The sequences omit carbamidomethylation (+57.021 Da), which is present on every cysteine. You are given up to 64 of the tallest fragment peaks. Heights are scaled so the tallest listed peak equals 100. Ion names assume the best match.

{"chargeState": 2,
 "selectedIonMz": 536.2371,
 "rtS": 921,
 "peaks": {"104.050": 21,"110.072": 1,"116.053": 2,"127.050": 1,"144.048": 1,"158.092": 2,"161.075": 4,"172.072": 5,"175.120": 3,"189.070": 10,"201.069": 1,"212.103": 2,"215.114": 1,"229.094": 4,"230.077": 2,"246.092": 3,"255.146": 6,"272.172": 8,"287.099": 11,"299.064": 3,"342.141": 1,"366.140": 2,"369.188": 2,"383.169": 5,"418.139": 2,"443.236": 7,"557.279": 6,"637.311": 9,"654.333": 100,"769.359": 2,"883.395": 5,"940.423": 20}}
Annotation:
175.120  y1
272.172  y2
443.236  y4
557.279  y5
654.333  y6
769.359  y7
883.395  y9
940.423  y10
189.070  b2
246.092  b3
418.139  b5
158.092  y1-NH3
255.146  y2-NH3
369.188  y3-NH3
637.311  y6-NH3
161.075  a2
172.072  int. NG
212.103  int. PN
230.077  int. GGD
287.099  int. GGGD
383.169  int. PNGN
Ranking:
1. MGGGDPNGNPR 0.99
Modified residues: none; Elemental formula: C41H66N16O16S; Calculated mass: 1070.4563 Da; Error: +3.1 ppm; Share of listed intensity explained: 84%; Cleavages seen: 9 of 10; From protein: Probable transcriptional regulatory protein HMPREF9195_01313 (HMPREF9195_01313, A0AA87TEU5); Residues: 38-48; Stretches of unproven order: G8-N9

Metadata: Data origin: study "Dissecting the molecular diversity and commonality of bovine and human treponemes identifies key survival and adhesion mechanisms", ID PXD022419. The sample was digested using trypsin. Instrument = Q Exactive.